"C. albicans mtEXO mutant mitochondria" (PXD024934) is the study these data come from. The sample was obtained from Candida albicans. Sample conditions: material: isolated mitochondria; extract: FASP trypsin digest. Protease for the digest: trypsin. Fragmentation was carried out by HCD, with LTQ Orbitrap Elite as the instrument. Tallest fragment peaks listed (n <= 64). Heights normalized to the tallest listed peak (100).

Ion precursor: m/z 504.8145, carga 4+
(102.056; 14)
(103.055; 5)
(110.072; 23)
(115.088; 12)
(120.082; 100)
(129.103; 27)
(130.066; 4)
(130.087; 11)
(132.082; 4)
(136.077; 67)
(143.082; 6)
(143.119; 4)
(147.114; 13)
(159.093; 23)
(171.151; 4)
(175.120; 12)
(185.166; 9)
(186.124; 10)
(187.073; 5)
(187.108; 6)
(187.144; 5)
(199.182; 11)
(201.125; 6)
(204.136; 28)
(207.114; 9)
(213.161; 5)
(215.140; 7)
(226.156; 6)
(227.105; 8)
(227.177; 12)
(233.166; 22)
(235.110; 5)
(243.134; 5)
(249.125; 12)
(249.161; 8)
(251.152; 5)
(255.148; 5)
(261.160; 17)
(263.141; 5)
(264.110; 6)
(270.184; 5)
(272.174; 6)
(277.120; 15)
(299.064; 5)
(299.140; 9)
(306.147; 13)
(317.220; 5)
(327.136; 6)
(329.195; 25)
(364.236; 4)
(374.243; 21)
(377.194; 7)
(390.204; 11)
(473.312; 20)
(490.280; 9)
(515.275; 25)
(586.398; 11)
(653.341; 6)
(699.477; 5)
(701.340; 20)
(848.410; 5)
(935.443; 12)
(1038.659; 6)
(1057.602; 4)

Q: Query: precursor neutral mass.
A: Take the m/z, subtract 1.00728, multiply what remains by 4, and you get 2015.229 Da.

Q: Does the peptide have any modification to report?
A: No reportable modification.

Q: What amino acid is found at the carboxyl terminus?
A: K, that is, lysine.

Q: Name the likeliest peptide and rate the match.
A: IFELIHPKPEILIVGLGK
Probability correct: 99%
Also possible: -

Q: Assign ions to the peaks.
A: 102.06 E immonium | 110.07 H immonium | 120.08 F immonium | 129.10 y1-H2O | 130.09 y1-NH3 | 147.11 y1 | 186.12 y2-H2O | 187.11 y2-NH3 | 204.14 y2 | 233.17 a2 | 261.16 b2 | 270.18 int(IVG) | 317.22 y3 | 364.24 int(LIH) | 374.24 y4 | 390.20 b3 | 473.31 y5 | 586.40 y6 | 699.48 y7 | 1038.66 y10